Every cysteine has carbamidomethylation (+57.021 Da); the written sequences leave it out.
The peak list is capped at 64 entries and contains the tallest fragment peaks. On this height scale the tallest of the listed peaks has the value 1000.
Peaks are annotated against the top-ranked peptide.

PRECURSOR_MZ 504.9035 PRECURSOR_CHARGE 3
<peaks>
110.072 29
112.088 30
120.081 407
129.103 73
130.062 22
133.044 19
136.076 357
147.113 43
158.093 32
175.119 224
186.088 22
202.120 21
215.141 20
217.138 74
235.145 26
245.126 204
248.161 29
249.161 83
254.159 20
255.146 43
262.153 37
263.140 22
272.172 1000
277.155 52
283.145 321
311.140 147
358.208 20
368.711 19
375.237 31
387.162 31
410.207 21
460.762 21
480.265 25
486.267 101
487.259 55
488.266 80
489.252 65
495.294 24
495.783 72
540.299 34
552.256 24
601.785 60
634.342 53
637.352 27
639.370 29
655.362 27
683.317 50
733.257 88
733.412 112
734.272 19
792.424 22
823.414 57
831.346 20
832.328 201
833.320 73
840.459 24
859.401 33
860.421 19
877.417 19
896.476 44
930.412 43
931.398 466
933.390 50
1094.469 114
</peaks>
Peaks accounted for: 175.12 y1; 272.17 y2; 933.39 y7; 552.26 y9++; 601.79 y10++; 683.32 y11++; 311.14 b2; 410.21 b3; 158.09 y1-NH3; 255.15 y2-NH3; 283.15 a2; 235.15 internal-YV-CO; 263.14 internal-YV; 387.16 internal-DN(deam)R; 112.09 immonium R-NH3; 120.08 immonium F; 133.04 immonium C(cam); 136.08 immonium Y
Peptide: FYVVACDN(deam)RDPR
Match confidence: very likely, 90%
Precursor mass error: +3.9 ppm; Intensity explained: 51%; Organism: Homo sapiens

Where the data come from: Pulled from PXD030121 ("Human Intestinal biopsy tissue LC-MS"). This one is from Homo sapiens. Recorded for this sample: material: colon biopsy tissue; clinical group: severe ulcerative colitis; treatment: none (no infliximab history). The proteins were cleaved with trypsin. Note that the data were acquired on Orbitrap Exploris 480 with HCD fragmentation.